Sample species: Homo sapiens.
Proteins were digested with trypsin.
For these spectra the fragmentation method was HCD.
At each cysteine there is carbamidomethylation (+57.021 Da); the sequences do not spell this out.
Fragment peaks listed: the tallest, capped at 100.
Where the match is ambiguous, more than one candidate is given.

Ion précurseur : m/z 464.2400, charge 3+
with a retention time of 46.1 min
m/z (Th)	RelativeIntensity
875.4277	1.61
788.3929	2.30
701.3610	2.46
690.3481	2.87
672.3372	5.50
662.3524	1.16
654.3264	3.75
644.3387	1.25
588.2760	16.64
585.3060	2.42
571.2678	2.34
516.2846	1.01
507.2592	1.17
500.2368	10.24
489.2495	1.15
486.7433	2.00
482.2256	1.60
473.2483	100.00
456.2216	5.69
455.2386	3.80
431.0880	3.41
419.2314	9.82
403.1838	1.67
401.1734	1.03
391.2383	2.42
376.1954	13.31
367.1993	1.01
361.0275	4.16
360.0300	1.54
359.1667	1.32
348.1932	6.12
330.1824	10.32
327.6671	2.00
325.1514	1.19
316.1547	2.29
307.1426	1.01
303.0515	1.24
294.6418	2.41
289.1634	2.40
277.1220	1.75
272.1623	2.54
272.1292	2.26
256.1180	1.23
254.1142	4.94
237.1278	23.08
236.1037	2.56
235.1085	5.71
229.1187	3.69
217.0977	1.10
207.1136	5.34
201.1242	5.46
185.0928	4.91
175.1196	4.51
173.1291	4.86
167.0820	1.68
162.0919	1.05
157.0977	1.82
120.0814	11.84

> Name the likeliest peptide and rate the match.
FSIAPSSLDPSNR
Reliability: almost certain, 99%

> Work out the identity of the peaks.
y(1) 175.1196
y(2) 289.1634
y(3) 376.1954
y(4) 473.2483
y(4)++ 237.1278
y(5) 588.2760
y(5)++ 294.6418
y(6) 701.3610
y(7) 788.3929
y(8) 875.4277
y(9)++ 486.7433
b(2) 235.1085
b(3) 348.1932
b(4) 419.2314
b(5) 516.2846
b(7) 690.3481
y(3)-NH3 359.1667
y(4)-H2O 455.2386
y(4)-NH3 456.2216
b(2)-H2O 217.0977
b(3)-H2O 330.1824
b(6)-H2O 585.3060
b(7)-H2O 672.3372
a(2) 207.1136
a(4) 391.2383
a(7) 662.3524
int(PS-CO) 157.0977
int(PS-H2O) 167.0820
int(SI-CO) 173.1291
int(PS) 185.0928
int(SI) 201.1242
int(LD) 229.1187
int(SIA) 272.1623
int(SSLD) 403.1838
int(PSSLD) 500.2368
imm(F) 120.0814